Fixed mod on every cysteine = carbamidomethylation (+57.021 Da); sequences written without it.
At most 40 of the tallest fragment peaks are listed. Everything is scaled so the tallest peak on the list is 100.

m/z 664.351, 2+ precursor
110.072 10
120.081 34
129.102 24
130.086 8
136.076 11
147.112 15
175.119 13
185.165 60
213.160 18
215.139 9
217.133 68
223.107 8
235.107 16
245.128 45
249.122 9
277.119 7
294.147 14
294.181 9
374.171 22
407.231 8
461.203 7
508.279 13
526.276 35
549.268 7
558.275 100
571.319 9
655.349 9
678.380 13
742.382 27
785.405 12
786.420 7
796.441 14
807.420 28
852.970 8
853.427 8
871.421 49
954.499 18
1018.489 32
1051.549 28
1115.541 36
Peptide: VIPFESFTLM[+15.9949]K
Probability correct: 99%
PTMs: oxidation on M10 | Cleavages seen: 9 of 10 | Species: Homo sapiens | Neutral mass: 1326.687 Da
Marked peaks: y9++ 558.28 | int(PF-CO) 217.13 | a2 185.17 | y7 871.42 | int(PF) 245.13 | y9 1115.54 | y9-CH4SO++ 526.28 | immonium F 120.08 | y8 1018.49 | y7-CH4SO 807.42 | y9-CH4SO 1051.55 | y6 742.38 | y1-H2O 129.10 | int(PFE) 374.17 | b2 213.16 | int(SF) 235.11 | y1 147.11 | y2 294.15 | y4 508.28 | y6-CH4SO 678.38 | int(TL) 215.14 | int(FT) 249.12 | y5 655.35 | y1-NH3 130.09 | y3 407.23 | int(PFES) 461.20 | y9-H2O++ 549.27 | y2-NH3 277.12

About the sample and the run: Material from Homo sapiens was analysed. Precursors were fragmented using HCD.